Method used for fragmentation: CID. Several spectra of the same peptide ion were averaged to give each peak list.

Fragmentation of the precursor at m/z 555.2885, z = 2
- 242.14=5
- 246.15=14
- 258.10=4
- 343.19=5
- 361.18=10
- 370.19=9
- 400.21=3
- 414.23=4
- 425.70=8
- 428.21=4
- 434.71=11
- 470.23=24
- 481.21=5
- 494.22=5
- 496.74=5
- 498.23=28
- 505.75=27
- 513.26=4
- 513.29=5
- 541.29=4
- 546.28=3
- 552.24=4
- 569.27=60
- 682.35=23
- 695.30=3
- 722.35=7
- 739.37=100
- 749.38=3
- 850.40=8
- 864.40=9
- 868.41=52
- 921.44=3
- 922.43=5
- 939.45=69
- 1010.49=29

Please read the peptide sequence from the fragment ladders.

The precursor ion (m/z 555.2885, charge 2+) has a neutral mass of 1108.562 Da.

Stepping through the y ions from the C-terminus, beginning from water plus a proton (19.018):
y2 246.15: +227.13 = a gap that may be A + R, or L/I + N, or Q + V (this step gives no order)
y3 361.18: +115.03 = D
y4 498.23: +137.05 = H
y5 569.27: +71.04 = A
y6 682.35: +113.08 = L/I
y7 739.37: +57.02 = G
y8 868.41: +129.04 = E
y9 939.45: +71.04 = A
y10 1010.49: +71.04 = A
End of the y ladder to MH+: 99.08 = V

b ions read from the N-terminal end; the starting point is a proton (1.007):
b(n) 242.14: +241.13 = a gap that may be L/I + Q (this step gives no order)
b(n) 428.21: +186.07 = a gap that may be W, or A + D, or E + G (this step gives no order)
b(n) 541.29: +113.08 = L/I
b(n) 749.38: +208.09 = a gap that may be A + H (this step gives no order)
b(n) 864.40: +115.02 = D
Remainder from the last b ion to MH+ minus water: 227.16 = a gap that may be K + V (this step gives no order)

Result: VAAEGLAHD<gap 227.13>, incomplete where a mass is shown. Each L may be isoleucine.

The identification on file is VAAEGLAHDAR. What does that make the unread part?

- AR: calculated 227.138, observed 227.13
Peptide mass: 1108.563 Da (calculated).

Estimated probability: 99%
Explained peaks:
739.37 y7
939.45 y9
569.27 y5
868.41 y8
1010.49 y10
498.23 y4
505.75 y10²⁺
470.23 y9²⁺
682.35 y6
246.15 y2
434.71 y8²⁺
361.18 y3
370.19 y7²⁺
864.40 b9
850.40 y8-H2O
425.70 y8-H2O²⁺
722.35 y7-NH3
496.74 y10-H2O²⁺
481.21 y4-NH3
922.43 y9-NH3
242.14 b3
513.29 a6
428.21 b5
541.29 b6
552.24 y5-NH3
258.10 internal AEG
546.28 prec-H2O²⁺
400.21 a5
749.38 b8
921.44 y9-H2O